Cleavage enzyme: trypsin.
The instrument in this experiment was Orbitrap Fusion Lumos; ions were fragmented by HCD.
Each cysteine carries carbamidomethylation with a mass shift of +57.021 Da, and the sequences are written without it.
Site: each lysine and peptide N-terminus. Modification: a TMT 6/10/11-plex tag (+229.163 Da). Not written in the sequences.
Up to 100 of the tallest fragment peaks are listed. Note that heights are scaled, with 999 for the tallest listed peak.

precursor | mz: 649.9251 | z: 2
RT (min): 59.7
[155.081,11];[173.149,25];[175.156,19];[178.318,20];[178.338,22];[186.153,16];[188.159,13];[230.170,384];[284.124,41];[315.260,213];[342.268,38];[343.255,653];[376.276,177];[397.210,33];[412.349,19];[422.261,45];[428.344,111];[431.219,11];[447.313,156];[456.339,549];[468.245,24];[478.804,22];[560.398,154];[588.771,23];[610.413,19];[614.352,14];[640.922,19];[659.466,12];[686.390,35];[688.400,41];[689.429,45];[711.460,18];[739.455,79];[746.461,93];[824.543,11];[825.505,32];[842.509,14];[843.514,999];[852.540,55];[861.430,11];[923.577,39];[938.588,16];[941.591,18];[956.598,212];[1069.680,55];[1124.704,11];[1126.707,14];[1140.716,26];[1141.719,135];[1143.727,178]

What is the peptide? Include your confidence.
LLPGELAK - firm, 99%

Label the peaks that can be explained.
[(376.276, "y1"), (447.313, "y2"), (560.398, "y3"), (746.461, "y5"), (843.514, "y6"), (422.261, "y6 2+"), (956.598, "y7"), (478.804, "y7 2+"), (343.255, "b1"), (456.339, "b2"), (610.413, "b4"), (739.455, "b5"), (852.540, "b6"), (923.577, "b7"), (825.505, "y6-H2O"), (938.588, "y7-H2O"), (315.260, "a1"), (428.344, "a2"), (711.460, "a5"), (824.543, "a6"), (640.922, "p-H2O 2+"), (155.081, "internal PG"), (284.124, "internal PGE"), (397.210, "internal LPGE"), (468.245, "internal PGELA"), (230.170, "tag ion")]

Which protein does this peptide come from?
Histone H2B type 3-B (H2BC26, Q8N257), residues 102 to 109; it is shared, with other genes numbering 15.